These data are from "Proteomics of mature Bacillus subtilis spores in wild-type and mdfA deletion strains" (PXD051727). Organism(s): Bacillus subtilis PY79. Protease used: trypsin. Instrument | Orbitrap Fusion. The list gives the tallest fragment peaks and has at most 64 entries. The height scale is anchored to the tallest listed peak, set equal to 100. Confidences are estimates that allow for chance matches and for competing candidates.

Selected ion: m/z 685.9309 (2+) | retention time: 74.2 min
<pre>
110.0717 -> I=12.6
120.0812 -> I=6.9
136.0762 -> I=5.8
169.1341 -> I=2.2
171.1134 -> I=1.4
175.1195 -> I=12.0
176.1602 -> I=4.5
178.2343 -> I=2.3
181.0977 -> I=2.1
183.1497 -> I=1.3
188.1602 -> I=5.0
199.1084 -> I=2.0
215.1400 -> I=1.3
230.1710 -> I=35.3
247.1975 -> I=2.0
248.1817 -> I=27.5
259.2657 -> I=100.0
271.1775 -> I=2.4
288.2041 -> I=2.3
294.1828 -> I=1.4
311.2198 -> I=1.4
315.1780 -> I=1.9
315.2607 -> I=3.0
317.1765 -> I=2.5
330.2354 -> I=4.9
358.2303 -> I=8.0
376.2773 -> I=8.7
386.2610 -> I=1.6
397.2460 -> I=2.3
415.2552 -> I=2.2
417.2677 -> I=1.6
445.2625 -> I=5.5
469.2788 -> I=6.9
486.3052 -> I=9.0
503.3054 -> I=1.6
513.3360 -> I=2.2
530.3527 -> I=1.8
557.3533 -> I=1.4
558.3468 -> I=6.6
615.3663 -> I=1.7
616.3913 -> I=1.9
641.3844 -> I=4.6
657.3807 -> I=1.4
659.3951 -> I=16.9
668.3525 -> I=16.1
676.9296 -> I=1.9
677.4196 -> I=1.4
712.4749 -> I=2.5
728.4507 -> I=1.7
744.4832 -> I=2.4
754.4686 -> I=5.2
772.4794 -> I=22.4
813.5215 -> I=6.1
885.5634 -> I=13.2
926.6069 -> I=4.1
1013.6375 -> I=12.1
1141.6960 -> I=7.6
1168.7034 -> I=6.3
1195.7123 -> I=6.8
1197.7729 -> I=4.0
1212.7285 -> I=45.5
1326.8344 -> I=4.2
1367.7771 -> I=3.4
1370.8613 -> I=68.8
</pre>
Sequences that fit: {"(+229.16)-QSLTLIPTLR": 0.99}
Mods: a TMT 6/10/11-plex tag on the N-terminus
Formula: C59[13C]4H112N15[15N]O17
Theoretical neutral mass: 1369.8496 Da
Precursor error: -1.7 ppm
Matched intensity: 46%
Backbone bonds with an ion: 8 of 9
Source protein: Proline--tRNA ligase (proS, O31755)
Protein positions: 3-12
Species: Bacillus subtilis
Assigned peaks: p at 1370.8613 | cleaved tag at 230.1710 | b5 at 772.4794 | b4 at 659.3951 | b6 at 885.5634 | y9 at 1013.6375 | y1 at 175.1195 | y4 at 486.3052 | b1 at 358.2303 | y4-NH3 at 469.2788 | b3 at 558.3468 | y7 at 813.5215 | b2 at 445.2625 | b5-H2O at 754.4686 | a1 at 330.2354 | b4-H2O at 641.3844 | y8 at 926.6069 | y6 at 712.4749 | y2-NH3 at 271.1775 | a5 at 744.4832 | y2 at 288.2041 | int SLTL at 415.2552 | p-H2O++ at 676.9296 | a3 at 530.3527 | a2 at 417.2677 | p-NH3++ at 677.4196